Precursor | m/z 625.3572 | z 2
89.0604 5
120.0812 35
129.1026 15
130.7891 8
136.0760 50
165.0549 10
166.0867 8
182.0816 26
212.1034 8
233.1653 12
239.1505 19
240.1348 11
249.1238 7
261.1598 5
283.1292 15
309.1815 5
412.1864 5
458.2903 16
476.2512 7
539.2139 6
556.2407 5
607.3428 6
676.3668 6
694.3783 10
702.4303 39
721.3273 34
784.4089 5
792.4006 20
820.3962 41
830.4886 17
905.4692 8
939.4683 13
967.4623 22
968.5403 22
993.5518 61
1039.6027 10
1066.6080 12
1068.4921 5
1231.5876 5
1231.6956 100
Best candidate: QKYQPRIAVF, strong
Elemental formula: C59H92N16O14; Mass error: +1.6 ppm; Intensity explained: 39%; Backbone bonds with an ion: 4 of 9; Species: Homo sapiens; Precursor neutral mass: 1248.700 Da; Order not shown by the fragments: Q1-K2, P5-V9
Interpreted peaks:
ion	m/z
y8	993.5518
imm Y	136.0760
y6	702.4303
imm F	120.0812
b8-NH3	968.5403
b2-H2O	239.1505
y7	830.4886
b9-H2O	1066.6080
b2-NH3	240.1348
y1	166.0867
b6-NH3	784.4089

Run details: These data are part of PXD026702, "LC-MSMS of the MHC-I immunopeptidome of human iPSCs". Source organism: Homo sapiens. Data were acquired on peptides that had not been treated with a protease. Instrument = Q Exactive HF.